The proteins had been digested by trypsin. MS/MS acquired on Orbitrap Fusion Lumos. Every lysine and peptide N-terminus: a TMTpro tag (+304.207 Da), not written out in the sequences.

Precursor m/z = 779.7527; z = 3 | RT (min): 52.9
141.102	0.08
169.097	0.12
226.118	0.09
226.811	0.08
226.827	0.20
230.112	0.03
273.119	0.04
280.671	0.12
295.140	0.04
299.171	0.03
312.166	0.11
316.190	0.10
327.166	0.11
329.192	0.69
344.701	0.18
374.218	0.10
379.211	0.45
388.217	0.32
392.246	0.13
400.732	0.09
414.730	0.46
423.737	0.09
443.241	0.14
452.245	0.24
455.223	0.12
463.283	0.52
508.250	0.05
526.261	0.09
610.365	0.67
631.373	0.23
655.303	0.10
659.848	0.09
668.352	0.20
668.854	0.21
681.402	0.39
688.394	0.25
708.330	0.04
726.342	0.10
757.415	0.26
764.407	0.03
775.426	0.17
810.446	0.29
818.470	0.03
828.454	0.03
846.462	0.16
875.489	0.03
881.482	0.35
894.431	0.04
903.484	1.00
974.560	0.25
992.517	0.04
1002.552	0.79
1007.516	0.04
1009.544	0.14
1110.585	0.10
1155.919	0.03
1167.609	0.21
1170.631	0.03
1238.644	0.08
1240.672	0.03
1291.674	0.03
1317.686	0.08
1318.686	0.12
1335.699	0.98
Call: SAPAGSAGVPAGTQAEAPALPGR
Assignment confidence: confident, 99%
Also possible: none in contention
Calculated monoisotopic mass: 2336.2409 Da
Share of listed intensity explained: 74%
Source protein: Cis/trans isomerase (cti, Q6MMH8)
Organism: Bdellovibrio bacteriovorus
Neutral mass: 2336.236 Da
Peptide ends: one end was not made by the enzyme
Stretches of unproven order: P3-A4, P18-L20, P21-R23
Assigned peaks: 141.102 internal AP-CO | 169.097 internal AP | 226.118 internal PAG | 230.112 internal TQ | 273.119 internal GSAG | 312.166 y3-NH3 | 327.166 internal PAGT | 329.192 y3 | 392.246 b1 | 455.223 internal PAGTQ | 463.283 b2 | 526.261 internal PAGTQA | 610.365 y6 | 631.373 b4 | 668.352 y14(2+) | 668.854 y14(2+) isotope | 681.402 y7 | 688.394 b5 | 757.415 b6-H2O | 775.426 b6 | 810.446 y8 | 818.470 a7 | 828.454 b7-H2O | 846.462 b7 | 875.489 a8 | 881.482 y9 | 903.484 b8 | 974.560 a9 | 992.517 y10-NH3 | 1002.552 b9 | 1009.544 y10 | 1110.585 y11 | 1167.609 y12 | 1170.631 b11 | 1238.644 y13 | 1317.686 y14-H2O | 1318.686 y14-H2O isotope | 1335.699 y14